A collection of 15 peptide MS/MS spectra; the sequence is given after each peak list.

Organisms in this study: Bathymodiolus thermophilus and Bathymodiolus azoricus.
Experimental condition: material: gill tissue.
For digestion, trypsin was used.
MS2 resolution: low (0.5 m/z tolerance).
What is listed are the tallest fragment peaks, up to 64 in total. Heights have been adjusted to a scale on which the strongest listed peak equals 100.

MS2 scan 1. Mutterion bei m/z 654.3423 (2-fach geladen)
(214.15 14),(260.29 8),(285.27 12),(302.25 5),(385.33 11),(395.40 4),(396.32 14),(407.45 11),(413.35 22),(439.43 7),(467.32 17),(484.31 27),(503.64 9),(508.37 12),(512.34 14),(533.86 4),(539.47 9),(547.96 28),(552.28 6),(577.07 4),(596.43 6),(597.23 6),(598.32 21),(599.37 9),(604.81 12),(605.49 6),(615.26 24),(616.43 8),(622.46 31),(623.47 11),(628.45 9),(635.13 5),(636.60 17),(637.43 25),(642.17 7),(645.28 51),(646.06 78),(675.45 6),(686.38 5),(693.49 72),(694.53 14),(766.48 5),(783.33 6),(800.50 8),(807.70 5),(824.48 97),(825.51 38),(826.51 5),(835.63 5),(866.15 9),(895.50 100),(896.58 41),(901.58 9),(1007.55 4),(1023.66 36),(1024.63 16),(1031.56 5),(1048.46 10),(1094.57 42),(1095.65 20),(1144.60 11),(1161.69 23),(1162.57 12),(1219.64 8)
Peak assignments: {"y2 +IK": 260.29, "y3 +F": 407.45, "y4 +T": 508.37, "y5 +N": 622.46, "y6 +A": 693.49, "y7 +M": 824.48, "y8 +A": 895.50, "y9 +Q": 1023.66, "y9^2": 512.34, "y10 +A": 1094.57, "y10^2": 547.96, "y11^2 +N": 604.81, "b2 +VN": 214.15, "b3 +A": 285.27, "b4 +Q": 413.35, "b5 +A": 484.31, "b6 +M": 615.26, "b7 +A": 686.38, "b8 +N": 800.50, "b9 +T": 901.58, "b10 +F": 1048.46, "b11 +I": 1161.69, "y6-H2O": 675.45, "y8-H2O^2": 439.43, "b4-H2O": 395.40, "b4-NH3": 396.32, "b5-NH3": 467.32, "b6-H2O": 597.23, "b6-NH3": 598.32, "b8-NH3": 783.33, "b10-NH3": 1031.56, "b11-NH3": 1144.60, "a4": 385.33, "precursor-H2O^2": 645.28, "b6-NH3 isotope": 599.37, "b6 isotope": 616.43, "y5 isotope": 623.47, "y6 isotope": 694.53, "y7 isotope": 825.51, "y8 isotope": 896.58, "y9 isotope": 1024.63, "y10 isotope": 1095.65, "b11 isotope": 1162.57}
Rank 1: VNAQAMANTFIK
Confidence: 99%

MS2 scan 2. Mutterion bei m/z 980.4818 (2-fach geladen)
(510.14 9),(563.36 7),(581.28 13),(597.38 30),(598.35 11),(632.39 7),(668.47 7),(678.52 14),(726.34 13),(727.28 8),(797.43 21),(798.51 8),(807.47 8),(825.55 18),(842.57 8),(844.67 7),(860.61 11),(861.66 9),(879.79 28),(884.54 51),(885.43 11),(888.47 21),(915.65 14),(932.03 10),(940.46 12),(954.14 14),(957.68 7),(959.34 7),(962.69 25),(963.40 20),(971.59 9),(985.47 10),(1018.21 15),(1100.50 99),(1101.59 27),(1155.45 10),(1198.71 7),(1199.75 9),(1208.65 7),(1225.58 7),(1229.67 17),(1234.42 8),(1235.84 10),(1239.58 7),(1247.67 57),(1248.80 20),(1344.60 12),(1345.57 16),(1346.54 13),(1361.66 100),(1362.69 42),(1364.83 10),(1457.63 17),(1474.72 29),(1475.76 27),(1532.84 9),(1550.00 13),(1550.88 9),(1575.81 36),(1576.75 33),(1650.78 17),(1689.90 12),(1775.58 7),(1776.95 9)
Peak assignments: {"y5": 597.38, "y6 +E": 726.34, "y7 +A": 797.43, "y8 +S": 884.54, "y9 +T": 985.47, "y10 +D": 1100.50, "y11 +F": 1247.67, "y12 +N": 1361.66, "y13 +L": 1474.72, "y14 +T": 1575.81, "y16^2 +SL": 888.47, "b8": 860.61, "b16": 1650.78, "y11-H2O": 1229.67, "y12-NH3": 1344.60, "y13-NH3": 1457.63, "b8-H2O": 842.57, "b9-H2O": 957.68, "b15-NH3": 1532.84, "precursor-H2O^2": 971.59, "y5 isotope": 598.35, "y6 isotope": 727.28, "y7 isotope": 798.51, "y8 isotope": 885.43, "y10 isotope": 1101.59, "y11 isotope": 1248.80, "y12 isotope": 1362.69, "y13 isotope": 1475.76, "y14 isotope": 1576.75}
Rank 1: IASLTLNFDTSAEGETYK
Confidence: 99%

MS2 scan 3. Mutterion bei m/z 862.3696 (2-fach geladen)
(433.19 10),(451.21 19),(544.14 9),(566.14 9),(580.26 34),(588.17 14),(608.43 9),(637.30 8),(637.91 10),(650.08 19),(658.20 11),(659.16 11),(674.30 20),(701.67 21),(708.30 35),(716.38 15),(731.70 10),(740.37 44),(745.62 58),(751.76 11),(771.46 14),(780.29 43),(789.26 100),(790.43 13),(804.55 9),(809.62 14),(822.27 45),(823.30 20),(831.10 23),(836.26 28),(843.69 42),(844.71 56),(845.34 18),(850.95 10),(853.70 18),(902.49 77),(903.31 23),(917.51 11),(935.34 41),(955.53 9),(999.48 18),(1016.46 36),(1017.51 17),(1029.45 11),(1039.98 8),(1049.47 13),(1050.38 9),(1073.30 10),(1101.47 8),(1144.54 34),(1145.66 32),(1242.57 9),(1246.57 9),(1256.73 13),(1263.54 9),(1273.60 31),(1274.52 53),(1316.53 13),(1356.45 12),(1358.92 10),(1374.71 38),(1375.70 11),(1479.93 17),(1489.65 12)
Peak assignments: {"y4": 451.21, "y5 +E": 580.26, "y6 +Q": 708.30, "y7 +N": 822.27, "y8 +L": 935.34, "y13^2": 740.37, "b6": 674.30, "b7 +D": 789.26, "b8 +L": 902.49, "b9 +N": 1016.46, "b10 +Q": 1144.54, "b11 +E": 1273.60, "b11^2": 637.30, "b12 +T": 1374.71, "b13 +D": 1489.65, "b13^2": 745.62, "y4-H2O": 433.19, "b9-NH3": 999.48, "b7 isotope": 790.43, "y7 isotope": 823.30, "b8 isotope": 903.31, "b9 isotope": 1017.51, "b12 isotope": 1375.70}
Rank 1: LMAKDDDLNQETDSE
Confidence: 99%

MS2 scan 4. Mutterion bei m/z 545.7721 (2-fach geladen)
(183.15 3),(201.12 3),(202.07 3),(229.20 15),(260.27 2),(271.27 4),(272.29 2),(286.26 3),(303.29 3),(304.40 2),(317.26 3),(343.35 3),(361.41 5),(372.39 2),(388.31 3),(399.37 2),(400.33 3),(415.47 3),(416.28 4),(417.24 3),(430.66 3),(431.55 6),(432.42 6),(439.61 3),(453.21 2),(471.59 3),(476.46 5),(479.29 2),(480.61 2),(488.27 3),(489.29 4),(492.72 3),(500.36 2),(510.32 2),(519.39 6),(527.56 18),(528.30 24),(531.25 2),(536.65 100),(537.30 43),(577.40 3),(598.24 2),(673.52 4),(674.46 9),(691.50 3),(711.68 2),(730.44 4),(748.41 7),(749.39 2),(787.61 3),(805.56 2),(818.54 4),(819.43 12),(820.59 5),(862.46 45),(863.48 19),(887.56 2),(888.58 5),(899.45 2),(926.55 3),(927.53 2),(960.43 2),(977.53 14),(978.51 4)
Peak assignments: {"y2 +LK": 260.27, "y3 +T": 361.41, "y4 +D": 476.46, "y5 +T": 577.40, "y6 +N": 691.50, "y7 +G": 748.41, "y8 +G": 805.56, "y9 +G": 862.46, "y10 +D": 977.53, "b2 +ID": 229.20, "b3 +G": 286.26, "b5 +GG": 400.33, "y6-NH3": 674.46, "y10-NH3": 960.43, "b7-NH3": 598.24, "b10-H2O": 926.55, "a2": 201.12, "precursor-H2O^2": 536.65, "y7 isotope": 749.39, "y9 isotope": 863.48, "y10 isotope": 978.51}
Rank 1: IDGGGNTDTLK
Confidence: 99%

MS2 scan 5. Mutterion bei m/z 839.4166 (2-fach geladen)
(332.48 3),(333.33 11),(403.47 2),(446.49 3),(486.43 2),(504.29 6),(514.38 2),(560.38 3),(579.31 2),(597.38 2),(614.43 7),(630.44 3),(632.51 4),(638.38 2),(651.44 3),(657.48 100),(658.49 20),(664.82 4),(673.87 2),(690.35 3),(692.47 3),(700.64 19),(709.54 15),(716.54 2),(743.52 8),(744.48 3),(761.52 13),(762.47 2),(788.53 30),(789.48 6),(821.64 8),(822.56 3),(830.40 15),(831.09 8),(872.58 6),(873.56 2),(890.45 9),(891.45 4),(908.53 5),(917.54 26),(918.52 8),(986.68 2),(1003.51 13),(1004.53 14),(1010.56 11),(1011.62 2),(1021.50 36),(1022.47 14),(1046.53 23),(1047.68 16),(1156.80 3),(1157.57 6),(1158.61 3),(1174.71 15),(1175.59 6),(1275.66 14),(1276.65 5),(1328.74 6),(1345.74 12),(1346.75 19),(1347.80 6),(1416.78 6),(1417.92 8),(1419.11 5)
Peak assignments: {"y3 +ASR": 333.33, "y4 +I": 446.49, "y5 +N": 560.38, "y6 +P": 657.48, "y7 +M": 788.53, "y8 +E": 917.54, "y9 +E": 1046.53, "y10 +Q": 1174.71, "y11 +T": 1275.66, "y11^2": 638.38, "y12 +A": 1346.75, "y13 +A": 1417.92, "y13^2": 709.54, "b4": 403.47, "b5 +T": 504.29, "b6 +Q": 632.51, "b7 +E": 761.52, "b8 +E": 890.45, "b9 +M": 1021.50, "b12 +PNI": 1345.74, "b13 +A": 1416.78, "y10-NH3": 1157.57, "y13-H2O^2": 700.64, "b5-H2O": 486.43, "b6-H2O": 614.43, "b7-H2O": 743.52, "b8-H2O": 872.58, "b9-H2O": 1003.51, "b9-NH3": 1004.53, "precursor-H2O^2": 830.40, "y6 isotope": 658.49, "b7 isotope": 762.47, "y7 isotope": 789.48, "b8 isotope": 891.45, "y8 isotope": 918.52, "b9 isotope": 1022.47, "y9 isotope": 1047.68, "y10-NH3 isotope": 1158.61, "y10 isotope": 1175.59, "y11 isotope": 1276.65, "y12 isotope": 1347.80, "y13 isotope": 1419.11}
Rank 1: FIAATQEEMPNIASR
Confidence: 99%

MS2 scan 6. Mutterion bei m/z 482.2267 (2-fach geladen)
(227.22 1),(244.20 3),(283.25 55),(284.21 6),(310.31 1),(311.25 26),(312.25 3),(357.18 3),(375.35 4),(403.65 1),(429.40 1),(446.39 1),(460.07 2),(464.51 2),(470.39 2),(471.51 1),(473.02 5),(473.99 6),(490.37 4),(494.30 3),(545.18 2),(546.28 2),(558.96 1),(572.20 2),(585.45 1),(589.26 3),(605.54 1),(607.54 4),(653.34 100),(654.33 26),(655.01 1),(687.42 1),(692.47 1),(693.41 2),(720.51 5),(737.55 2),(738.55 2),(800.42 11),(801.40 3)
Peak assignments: {"y3 +LDK": 375.35, "y4 +D": 490.37, "y5 +Y": 653.34, "y6 +F": 800.42, "b2 +YF": 311.25, "b4 +YD": 589.26, "y2-H2O": 244.20, "y3-H2O": 357.18, "a2": 283.25, "y5 isotope": 654.33, "y6 isotope": 801.40}
Rank 1: YFYDLDK
Confidence: 99%

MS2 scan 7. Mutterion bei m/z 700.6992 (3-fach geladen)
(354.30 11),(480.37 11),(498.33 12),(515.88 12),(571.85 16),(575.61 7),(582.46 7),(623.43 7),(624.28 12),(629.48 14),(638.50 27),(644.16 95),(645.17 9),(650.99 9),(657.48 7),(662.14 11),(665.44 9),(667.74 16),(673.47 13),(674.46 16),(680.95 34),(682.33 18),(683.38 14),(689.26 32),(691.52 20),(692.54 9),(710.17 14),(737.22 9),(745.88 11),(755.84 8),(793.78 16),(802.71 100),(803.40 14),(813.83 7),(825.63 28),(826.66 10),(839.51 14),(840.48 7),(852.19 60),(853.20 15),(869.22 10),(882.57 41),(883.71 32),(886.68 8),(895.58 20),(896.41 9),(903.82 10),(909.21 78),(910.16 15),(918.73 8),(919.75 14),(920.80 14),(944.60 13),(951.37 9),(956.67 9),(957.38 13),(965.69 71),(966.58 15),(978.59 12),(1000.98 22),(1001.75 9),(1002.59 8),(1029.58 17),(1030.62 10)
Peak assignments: {"y10^2": 575.61, "y11^2 +P": 624.28, "y12^2 +L": 680.95, "y14^2 +NE": 802.71, "y15^2 +V": 852.19, "y17^2 +IN": 965.69, "y17^3": 644.16, "y18^2 +A": 1000.98, "b17^2 or y16^2": 909.21}
Rank 1: VAINVNELPVDLM(ox)SFSAHK
Confidence: 90%

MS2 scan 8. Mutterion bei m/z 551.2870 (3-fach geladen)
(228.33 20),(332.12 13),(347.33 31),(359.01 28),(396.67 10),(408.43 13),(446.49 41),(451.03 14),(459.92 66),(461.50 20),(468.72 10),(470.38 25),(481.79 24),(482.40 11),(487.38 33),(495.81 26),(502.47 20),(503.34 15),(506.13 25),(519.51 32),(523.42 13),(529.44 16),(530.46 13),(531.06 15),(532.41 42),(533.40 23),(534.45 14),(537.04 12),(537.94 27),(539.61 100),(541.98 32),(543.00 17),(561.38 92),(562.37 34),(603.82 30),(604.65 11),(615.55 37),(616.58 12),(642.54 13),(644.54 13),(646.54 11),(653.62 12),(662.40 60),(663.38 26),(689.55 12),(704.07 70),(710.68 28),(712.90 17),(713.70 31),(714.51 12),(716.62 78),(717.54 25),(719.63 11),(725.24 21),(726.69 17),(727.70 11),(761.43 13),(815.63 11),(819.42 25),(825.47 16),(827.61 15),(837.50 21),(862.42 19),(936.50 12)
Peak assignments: {"y3 +TAR": 347.33, "y4 +V": 446.49, "y5 +D": 561.38, "y6 +T": 662.40, "y7 +Y": 825.47, "y8^2 +N": 470.38, "y9^2 +A": 506.13, "y12^2 +WDI": 712.90, "b4": 529.44, "b5 +I": 642.54, "b7 +AN": 827.61, "b8^2 +Y": 495.81, "b10^2 +TD": 603.82, "b11^2 +V": 653.62, "b12^2 +T": 704.07, "b2 or y2-H2O": 228.33, "b11-H2O^2 or y6-H2O": 644.54, "y6 isotope": 663.38}
Rank 1: VKWDIANYTDVTAR
Confidence: 99%

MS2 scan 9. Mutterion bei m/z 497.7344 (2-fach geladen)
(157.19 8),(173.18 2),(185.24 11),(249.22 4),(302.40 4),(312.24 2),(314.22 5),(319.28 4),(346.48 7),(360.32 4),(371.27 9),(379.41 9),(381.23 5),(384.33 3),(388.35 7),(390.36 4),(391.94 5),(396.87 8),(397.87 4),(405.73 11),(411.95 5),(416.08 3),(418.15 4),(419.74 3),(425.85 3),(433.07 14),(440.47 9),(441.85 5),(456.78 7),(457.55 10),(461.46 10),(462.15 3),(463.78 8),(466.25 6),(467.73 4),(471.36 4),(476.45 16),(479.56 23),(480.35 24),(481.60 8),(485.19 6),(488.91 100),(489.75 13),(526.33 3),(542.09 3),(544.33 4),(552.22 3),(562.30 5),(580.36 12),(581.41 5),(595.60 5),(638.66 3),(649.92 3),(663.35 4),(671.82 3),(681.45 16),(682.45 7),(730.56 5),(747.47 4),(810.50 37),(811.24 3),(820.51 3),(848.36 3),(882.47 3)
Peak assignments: {"y5": 580.36, "y6 +T": 681.45, "y7 +E": 810.50, "y7^2": 405.73, "b2 +LA": 185.24, "b3 +E": 314.22, "b8": 820.51, "y6-H2O": 663.35, "y7-H2O^2": 396.87, "b5-H2O": 544.33, "precursor-H2O^2": 488.91, "y5 isotope": 581.41, "y6 isotope": 682.45}
Rank 1: LAETM(ox)SNGR
Confidence: 99%

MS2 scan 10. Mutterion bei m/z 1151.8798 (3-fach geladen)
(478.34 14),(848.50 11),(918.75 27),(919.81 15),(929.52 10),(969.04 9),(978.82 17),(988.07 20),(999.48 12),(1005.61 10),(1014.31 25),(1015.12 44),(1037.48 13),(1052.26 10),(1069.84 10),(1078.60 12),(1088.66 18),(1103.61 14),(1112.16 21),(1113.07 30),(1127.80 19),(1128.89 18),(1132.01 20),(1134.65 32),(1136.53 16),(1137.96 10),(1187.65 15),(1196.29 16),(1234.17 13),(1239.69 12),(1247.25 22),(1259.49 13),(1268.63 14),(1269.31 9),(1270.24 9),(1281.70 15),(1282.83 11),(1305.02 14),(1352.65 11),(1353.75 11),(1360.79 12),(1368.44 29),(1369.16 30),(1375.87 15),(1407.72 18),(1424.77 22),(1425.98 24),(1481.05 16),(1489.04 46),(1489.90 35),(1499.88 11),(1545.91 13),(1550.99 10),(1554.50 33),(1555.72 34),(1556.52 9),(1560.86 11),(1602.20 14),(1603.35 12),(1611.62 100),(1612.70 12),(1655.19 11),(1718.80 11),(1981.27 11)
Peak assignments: {"y4": 478.34, "y11": 1281.70, "y12 +A": 1352.65, "y21^2": 1112.16, "y24^2 +GEK": 1269.31, "y26^2 +AE": 1369.16, "b17": 1718.80, "b25^2": 1268.63, "b27^2 +AQ": 1368.44, "b28^2 +L": 1424.77, "b29^2 +Q": 1489.04, "b30^2 +M": 1554.50, "y10-H2O": 1134.65, "y8 or y17^2": 918.75, "y11 isotope": 1282.83, "y12 isotope": 1353.75}
Rank 1: AEEAMANAEGEKDISATQAALAESM(ox)AQLQMISK
Confidence: 90%

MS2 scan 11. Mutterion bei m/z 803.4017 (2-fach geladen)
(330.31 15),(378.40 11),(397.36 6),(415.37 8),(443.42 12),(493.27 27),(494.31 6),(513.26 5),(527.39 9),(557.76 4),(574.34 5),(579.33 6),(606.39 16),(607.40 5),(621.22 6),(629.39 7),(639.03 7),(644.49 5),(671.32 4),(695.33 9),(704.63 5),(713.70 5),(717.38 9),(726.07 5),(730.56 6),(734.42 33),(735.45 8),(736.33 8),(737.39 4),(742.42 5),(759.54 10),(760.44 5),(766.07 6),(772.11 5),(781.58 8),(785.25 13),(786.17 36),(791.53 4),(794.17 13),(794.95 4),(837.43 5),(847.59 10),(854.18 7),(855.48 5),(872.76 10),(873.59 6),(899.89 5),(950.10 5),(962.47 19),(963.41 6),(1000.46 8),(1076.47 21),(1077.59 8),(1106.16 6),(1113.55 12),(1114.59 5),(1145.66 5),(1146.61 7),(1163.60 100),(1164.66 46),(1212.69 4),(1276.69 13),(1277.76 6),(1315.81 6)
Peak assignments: {"y4": 378.40, "y5 +D": 493.27, "y6 +L": 606.39, "y7 +Q": 734.42, "y8 +I": 847.59, "y9 +D": 962.47, "y10 +N": 1076.47, "y11 +S": 1163.60, "y12 +I": 1276.69, "y12^2": 639.03, "y13^2 +L": 695.33, "b3 +TDL": 330.31, "b4 +I": 443.42, "b6 +SN": 644.49, "b7 +D": 759.54, "b9 +IQ": 1000.46, "b10 +L": 1113.55, "b12 +DS": 1315.81, "y7-NH3": 717.38, "y11-H2O": 1145.66, "y11-NH3": 1146.61, "b7-NH3": 742.42, "b8-NH3": 855.48, "a4 or y8-H2O^2": 415.37, "y5 isotope": 494.31, "y6 isotope": 607.40, "y7 isotope": 735.45, "b7 isotope": 760.44, "y9 isotope": 963.41, "y10 isotope": 1077.59, "b10 isotope": 1114.59, "y11 isotope": 1164.66, "y12 isotope": 1277.76}
Rank 1: TDLISNDIQLDSSGK
Confidence: 99%

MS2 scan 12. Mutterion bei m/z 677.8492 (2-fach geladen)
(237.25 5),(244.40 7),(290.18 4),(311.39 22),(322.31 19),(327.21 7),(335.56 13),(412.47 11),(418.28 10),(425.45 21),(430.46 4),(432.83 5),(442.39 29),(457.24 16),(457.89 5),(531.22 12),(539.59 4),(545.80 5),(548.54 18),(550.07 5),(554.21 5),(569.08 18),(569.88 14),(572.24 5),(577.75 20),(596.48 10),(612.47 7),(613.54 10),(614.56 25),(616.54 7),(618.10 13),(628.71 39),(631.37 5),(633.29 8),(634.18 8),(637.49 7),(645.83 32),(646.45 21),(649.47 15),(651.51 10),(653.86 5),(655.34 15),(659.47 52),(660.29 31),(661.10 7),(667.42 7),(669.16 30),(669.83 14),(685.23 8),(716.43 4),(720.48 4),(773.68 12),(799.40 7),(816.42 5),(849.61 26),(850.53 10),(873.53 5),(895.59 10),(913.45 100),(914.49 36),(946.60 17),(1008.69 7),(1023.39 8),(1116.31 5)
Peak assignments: {"y4": 418.28, "y6 +HG": 612.47, "y8 +GM(ox)": 816.42, "y9 +P": 913.45, "y11^2 +QL": 577.75, "y12^2 +T": 628.71, "b4": 442.39, "b6 +PG": 596.48, "y8-NH3": 799.40, "y5-H2O or y9^2": 457.24, "precursor-H2O^2": 669.16, "y9 isotope": 914.49}
Rank 1: VTQLPGM(ox)HGATAR
Confidence: 99%

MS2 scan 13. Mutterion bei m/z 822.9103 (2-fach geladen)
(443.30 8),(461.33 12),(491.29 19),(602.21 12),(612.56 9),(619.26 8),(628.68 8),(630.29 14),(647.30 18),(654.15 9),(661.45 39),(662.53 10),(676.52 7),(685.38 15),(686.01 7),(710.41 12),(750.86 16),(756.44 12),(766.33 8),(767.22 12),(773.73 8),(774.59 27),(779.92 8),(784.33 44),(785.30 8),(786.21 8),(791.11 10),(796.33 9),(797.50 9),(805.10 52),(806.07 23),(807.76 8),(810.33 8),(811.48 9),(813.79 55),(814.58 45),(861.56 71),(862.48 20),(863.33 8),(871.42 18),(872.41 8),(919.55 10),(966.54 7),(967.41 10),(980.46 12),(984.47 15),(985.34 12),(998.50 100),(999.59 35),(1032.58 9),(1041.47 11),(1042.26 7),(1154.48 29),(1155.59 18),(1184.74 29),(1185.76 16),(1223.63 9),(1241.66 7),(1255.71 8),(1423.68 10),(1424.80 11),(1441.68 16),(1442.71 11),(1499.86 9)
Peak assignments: {"y5": 491.29, "y7 +GL": 661.45, "y8 +L": 774.59, "y9 +S": 861.56, "y10 +H": 998.50, "y11 +W": 1184.74, "y12 +A": 1255.71, "y13^2 +N": 685.38, "y14^2 +M": 750.86, "b5": 461.33, "b6 +W": 647.30, "b7 +H": 784.33, "b8 +S": 871.42, "b9 +L": 984.47, "b10 +G": 1041.47, "b11 +L": 1154.48, "b12 +S": 1241.66, "b14 +TV": 1441.68, "y13-H2O^2": 676.52, "b5-H2O": 443.30, "b6-NH3": 630.29, "b7-H2O": 766.33, "b9-H2O": 966.54, "b9-NH3": 967.41, "b12-H2O": 1223.63, "b14-H2O": 1423.68, "a6": 619.26, "a7 or y8-H2O": 756.44, "precursor-H2O^2": 813.79, "y7 isotope": 662.53, "b7 isotope": 785.30, "y9 isotope": 862.48, "b8 isotope": 872.41, "b9 isotope": 985.34, "y10 isotope": 999.59, "b11 isotope": 1155.59, "y11 isotope": 1185.76, "b14 isotope": 1442.71}
Rank 1: SGMNAWHSLGLSTVGK
Confidence: 99%

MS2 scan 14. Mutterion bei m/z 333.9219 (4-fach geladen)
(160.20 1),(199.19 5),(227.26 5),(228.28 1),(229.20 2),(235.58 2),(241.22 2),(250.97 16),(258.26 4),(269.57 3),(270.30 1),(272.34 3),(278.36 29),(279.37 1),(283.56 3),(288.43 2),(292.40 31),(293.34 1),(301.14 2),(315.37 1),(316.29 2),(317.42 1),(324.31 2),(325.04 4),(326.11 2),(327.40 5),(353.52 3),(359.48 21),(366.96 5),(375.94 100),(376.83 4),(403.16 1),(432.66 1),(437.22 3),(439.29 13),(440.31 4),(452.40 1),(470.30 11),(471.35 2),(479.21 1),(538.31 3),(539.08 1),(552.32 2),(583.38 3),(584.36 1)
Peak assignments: {"y2 +PR": 272.34, "y6^2": 375.94, "y6^3": 250.97, "y9^3 +PDL": 359.48, "b2 +TR": 258.26, "b4 +PD": 470.30, "b5 +L": 583.38, "b5^2": 292.40, "b2-NH3": 241.22, "b4 isotope": 471.35, "b5 isotope": 584.36}
Rank 1: TRPDLPDHEPR
Confidence: 99%

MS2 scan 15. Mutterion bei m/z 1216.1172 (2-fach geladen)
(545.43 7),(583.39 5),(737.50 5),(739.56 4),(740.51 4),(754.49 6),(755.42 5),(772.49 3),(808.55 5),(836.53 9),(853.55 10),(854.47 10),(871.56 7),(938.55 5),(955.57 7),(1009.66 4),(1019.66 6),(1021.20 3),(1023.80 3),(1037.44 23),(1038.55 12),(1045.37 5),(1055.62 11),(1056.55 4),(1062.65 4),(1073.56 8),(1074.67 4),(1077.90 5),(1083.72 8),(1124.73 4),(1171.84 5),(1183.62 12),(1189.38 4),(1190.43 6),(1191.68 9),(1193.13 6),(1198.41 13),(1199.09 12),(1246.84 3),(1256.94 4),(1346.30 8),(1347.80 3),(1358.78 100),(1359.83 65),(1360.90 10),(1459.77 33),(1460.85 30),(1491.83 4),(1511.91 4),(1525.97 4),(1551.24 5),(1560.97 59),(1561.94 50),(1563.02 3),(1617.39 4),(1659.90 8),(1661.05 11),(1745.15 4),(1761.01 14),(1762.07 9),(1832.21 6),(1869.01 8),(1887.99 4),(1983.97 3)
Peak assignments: {"y5": 545.43, "y13": 1358.78, "y14 +T": 1459.77, "y15 +T": 1560.97, "y16 +V": 1659.90, "y17 +T": 1761.01, "b8": 772.49, "b9 +V": 871.56, "b11 +TT": 1073.56, "b6-NH3": 583.39, "b8-H2O": 754.49, "b9-H2O": 853.55, "b9-NH3": 854.47, "b10-NH3": 955.57, "b11-H2O": 1055.62, "b19-H2O": 1869.01, "b11 isotope": 1074.67, "y13 isotope": 1359.83, "y14 isotope": 1460.85, "y15 isotope": 1561.94, "y17 isotope": 1762.07}
Rank 1: DIADNAATVTTPAESTNTIIVDAK
Confidence: 90%